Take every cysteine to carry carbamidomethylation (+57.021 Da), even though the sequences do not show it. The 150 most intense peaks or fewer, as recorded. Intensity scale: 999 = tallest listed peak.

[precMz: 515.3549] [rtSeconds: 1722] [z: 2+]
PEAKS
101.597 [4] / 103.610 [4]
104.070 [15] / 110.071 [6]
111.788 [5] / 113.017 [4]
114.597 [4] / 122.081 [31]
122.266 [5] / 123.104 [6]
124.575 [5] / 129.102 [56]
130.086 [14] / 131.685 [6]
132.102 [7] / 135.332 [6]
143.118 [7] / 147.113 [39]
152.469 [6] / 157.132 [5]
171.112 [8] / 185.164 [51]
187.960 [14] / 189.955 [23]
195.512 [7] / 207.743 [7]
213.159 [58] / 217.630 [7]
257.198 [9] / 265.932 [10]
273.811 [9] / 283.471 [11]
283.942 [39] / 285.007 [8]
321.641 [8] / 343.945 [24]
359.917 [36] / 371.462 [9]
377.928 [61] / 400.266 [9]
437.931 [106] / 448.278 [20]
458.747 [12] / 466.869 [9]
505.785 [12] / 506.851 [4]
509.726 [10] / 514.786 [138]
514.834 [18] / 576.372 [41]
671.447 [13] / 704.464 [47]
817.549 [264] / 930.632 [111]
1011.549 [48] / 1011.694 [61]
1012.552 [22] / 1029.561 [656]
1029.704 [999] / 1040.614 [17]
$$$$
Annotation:
147.113 → y(1)
448.278 → y(4)
576.372 → y(5)
704.464 → y(6)
817.549 → y(7)
930.632 → y(8)
213.159 → b(2)
129.102 → y(1)-H2O
130.086 → y(1)-NH3
185.164 → a(2)
1029.704 → precursor
Candidates:
- VLLKKTSLK [99%]
PTMs: none | Calculated mass: 1028.6958 Da | Precursor mass error: -0.5 ppm | Matched intensity: 52% | Bonds covered: 6 of 8 | From protein: Serine/threonine-protein kinase haspin (HASPIN, Q8TF76) | Position in protein: 655-663 | Protein's organism: Homo sapiens

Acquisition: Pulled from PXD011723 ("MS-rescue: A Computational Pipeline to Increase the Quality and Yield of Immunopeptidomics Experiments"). Sample organism: Homo sapiens. Sample conditions: strain: Jurkat; material: cells; health: T-cell acute lymphoblastic leukemia; treatment: lysis with sodium deoxycholate; dose: 0.25% (w/v); extract: HLA class I immunoprecipitation (W6/32); fraction: pooled odd fractions. These are peptides measured without any protease digest. Which instrument? Orbitrap Fusion Lumos.